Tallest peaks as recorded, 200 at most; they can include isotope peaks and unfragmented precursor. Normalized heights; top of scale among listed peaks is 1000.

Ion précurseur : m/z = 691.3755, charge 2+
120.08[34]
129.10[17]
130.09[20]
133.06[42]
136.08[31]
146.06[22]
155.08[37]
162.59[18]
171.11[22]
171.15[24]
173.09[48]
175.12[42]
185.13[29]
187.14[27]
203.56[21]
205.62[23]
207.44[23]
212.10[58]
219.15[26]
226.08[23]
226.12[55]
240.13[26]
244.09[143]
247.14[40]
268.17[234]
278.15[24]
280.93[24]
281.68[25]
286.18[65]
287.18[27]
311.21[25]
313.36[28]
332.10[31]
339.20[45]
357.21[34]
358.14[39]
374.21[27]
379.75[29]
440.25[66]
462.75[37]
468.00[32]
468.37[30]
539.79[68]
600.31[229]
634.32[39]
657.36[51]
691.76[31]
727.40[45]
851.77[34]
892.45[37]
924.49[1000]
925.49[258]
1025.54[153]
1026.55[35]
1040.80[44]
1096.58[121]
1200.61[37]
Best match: ATLATPNLPEAQR [0.99]
Molecular formula: C59H100N18O20 | Precursor mass error: +0.2 ppm | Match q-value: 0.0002 | Protein: hydroxymethylpyrimidine kinase (THSYN_03830, A0A2K8U3R4) | Position in protein: 137-149 | Taxon: Candidatus Thiodictyon | Neutral mass: 1380.736 Da
Peak annotations: 155.08 b2-H2O, 173.09 b2, 175.12 y1, 185.13 internal-LA, 212.10 internal-PN, 268.17 b3-H2O, 286.18 b3, 287.18 b3+i, 339.20 b4-H2O, 357.21 b4, 374.21 y3, 440.25 b5-H2O, 462.75 y8²⁺, 539.79 y10-H2O²⁺, 600.31 y5, 924.49 y8, 925.49 y8+i, 1025.54 y9, 1026.55 y9+i, 1096.58 y10

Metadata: Species: Candidatus Thiodictyon syntrophicum str. Cad16. Conditions of this sample: strain: Cad16T; genome: GCA_002813775.1; material: cells from in situ dialysis bag culture; medium: autotrophic Pfennig's medium II; setting: Lake Cadagno chemocline, in situ. Cleavage enzyme: trypsin. MS2 spectra: HCD, acquired on Q Exactive.